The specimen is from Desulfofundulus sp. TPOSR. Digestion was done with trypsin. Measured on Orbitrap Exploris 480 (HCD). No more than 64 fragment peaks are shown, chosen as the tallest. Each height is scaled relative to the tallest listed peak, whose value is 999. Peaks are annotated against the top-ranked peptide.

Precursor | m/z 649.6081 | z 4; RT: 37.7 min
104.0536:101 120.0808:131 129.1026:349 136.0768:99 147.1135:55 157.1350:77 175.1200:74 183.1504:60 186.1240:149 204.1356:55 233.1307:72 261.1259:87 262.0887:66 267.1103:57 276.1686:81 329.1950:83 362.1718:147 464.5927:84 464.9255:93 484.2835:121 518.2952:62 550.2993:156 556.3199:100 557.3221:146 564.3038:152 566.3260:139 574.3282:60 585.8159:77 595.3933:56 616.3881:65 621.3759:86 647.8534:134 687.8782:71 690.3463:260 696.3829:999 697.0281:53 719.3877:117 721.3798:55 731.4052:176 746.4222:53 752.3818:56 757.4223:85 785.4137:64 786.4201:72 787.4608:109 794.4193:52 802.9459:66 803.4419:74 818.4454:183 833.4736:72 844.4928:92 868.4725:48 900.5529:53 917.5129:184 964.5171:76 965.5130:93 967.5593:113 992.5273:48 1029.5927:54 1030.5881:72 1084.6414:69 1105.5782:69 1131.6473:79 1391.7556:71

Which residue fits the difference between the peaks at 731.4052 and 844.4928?
It works out to 113.0876, which fits leucine or isoleucine (L/I) (residue mass 113.0841).

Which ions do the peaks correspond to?
175.1200 y(1), 276.1686 y(2), 518.2952 y(4), 690.3463 y(6), 818.4454 y(7), 917.5129 y(8), 1030.5881 y(9), 1131.6473 y(10), 566.3260 y(10)++, 647.8534 y(11)++, 1391.7556 y(12), 696.3829 y(12)++, 464.5927 y(12)+++, 802.9459 y(14)++, 785.4137 y(20)+++, 616.3881 b(5), 731.4052 b(6), 844.4928 b(7), 1105.5782 b(9), 557.3221 y(10)-H2O++, 687.8782 y(12)-NH3++, 794.4193 y(14)-NH3++, 186.1240 internal-KG, 233.1307 internal-PY-CO, 261.1259 internal-PY, 262.0887 internal-M(ox)N, 362.1718 internal-PYT, 574.3282 internal-PYTIV, 104.0536 imm(M), 120.0808 imm(F), 136.0768 imm(Y), 464.9255 y(12)+++ 13C, 803.4419 y(14)++ 13C

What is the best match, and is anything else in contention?
IKNFLDIM(ox)NVPYTIVKGDLETR
Chance of being right: 0.90
Could also be: none

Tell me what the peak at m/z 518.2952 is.
m/z 518.2952, ion y(4), the last 4 residues (LETR), charge 1+.

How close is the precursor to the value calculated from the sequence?
By calculation the m/z is 649.6017, which means an error of +9.8 ppm.